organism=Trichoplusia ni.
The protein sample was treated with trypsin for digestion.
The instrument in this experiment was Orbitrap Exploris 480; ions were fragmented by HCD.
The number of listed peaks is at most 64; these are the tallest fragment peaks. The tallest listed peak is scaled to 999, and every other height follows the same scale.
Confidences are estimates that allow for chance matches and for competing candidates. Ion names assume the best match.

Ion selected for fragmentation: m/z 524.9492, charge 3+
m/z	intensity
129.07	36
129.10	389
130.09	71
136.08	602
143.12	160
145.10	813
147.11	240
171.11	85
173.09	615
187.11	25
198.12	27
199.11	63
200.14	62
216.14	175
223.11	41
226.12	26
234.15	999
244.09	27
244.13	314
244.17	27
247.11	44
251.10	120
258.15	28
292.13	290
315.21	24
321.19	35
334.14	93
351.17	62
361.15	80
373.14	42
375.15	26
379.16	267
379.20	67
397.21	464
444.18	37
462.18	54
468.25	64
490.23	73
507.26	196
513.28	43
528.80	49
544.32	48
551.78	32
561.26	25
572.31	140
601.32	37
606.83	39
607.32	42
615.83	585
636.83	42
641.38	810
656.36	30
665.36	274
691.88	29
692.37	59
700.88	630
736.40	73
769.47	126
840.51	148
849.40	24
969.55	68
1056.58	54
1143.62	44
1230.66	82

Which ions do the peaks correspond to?
147.11 = y(1) +K; 244.17 = y(2) +P; 544.32 = y(5) +SGR; 641.38 = y(6) +P; 321.19 = y(6)^2; 769.47 = y(7) +K; 840.51 = y(8) +A; 969.55 = y(9) +E; 1056.58 = y(10) +S; 528.80 = y(10)^2; 1143.62 = y(11) +S; 572.31 = y(11)^2; 1230.66 = y(12) +S; 615.83 = y(12)^2; 665.36 = y(13)^2 +V; 700.88 = y(14)^2 +A; 736.40 = y(15)^2 +A; 173.09 = b(2) +TA; 244.13 = b(3) +A; 129.10 = y(1)-H2O; 130.09 = y(1)-NH3; 606.83 = y(12)-H2O^2; 607.32 = y(12)-NH3^2; 656.36 = y(13)-H2O^2; 691.88 = y(14)-H2O^2; 692.37 = y(14)-NH3^2; 226.12 = b(3)-H2O; 145.10 = a(2); 216.14 = a(3); 143.12 = internal AV-CO; 171.11 = internal AV; 187.11 = internal VS; 200.14 = internal AK; 258.15 = internal AVS; 375.15 = internal SSEA

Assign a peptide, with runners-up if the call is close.
TAAVSSSEAKPSGRPK
Est. probability: 99%
Close rivals: none close

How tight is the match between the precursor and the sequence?
The calculated m/z is 524.9495, so the error is -0.6 ppm.

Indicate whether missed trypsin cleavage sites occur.
None were missed.

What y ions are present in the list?
y1, y2, y5, y6, y7, y8, y9, y10, y11, y12, y13, y14 and y15.

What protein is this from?
protein-serine/threonine phosphatase (LOC113505975, A0A7E5WWV2), residues 347 to 362.